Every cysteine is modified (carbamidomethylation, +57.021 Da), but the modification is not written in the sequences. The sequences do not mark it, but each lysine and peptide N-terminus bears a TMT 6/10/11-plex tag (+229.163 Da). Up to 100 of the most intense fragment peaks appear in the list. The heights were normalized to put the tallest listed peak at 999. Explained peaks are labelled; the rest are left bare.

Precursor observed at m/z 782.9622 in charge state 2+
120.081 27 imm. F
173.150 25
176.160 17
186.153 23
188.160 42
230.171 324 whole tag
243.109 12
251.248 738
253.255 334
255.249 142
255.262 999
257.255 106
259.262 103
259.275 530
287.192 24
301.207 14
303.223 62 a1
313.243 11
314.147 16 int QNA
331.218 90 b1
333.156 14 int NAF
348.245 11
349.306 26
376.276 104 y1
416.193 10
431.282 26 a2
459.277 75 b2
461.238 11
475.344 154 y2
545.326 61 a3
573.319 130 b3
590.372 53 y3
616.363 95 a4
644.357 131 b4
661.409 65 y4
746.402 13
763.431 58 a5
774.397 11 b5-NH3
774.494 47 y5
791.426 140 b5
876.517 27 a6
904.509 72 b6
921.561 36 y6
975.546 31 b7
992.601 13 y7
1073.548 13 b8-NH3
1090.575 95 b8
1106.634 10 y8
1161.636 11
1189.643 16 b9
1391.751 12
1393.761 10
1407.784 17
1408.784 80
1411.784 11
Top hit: TQNAFLADVK
Match confidence: very high, 99%
Not ruled out: n/a
Calculated monoisotopic mass: 1563.9026 Da | Precursor mass error: +4.6 ppm | Intensity explained: 37% | Source protein: C-type lectin domain-containing protein (MGAL_10B066371, A0A8B6DQ42) | Species: Mytilus galloprovincialis

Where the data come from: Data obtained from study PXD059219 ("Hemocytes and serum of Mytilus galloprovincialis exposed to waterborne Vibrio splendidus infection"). In terms of species, the sample is from Mytilus galloprovincialis. Conditions of this sample: run type: fraction series; material: hemocytes; tmt mix: 5 control and 5 Vibrio splendidus infected pools; fraction: high pH fraction 6. Digest: trypsin. Instrument | LTQ Orbitrap Elite.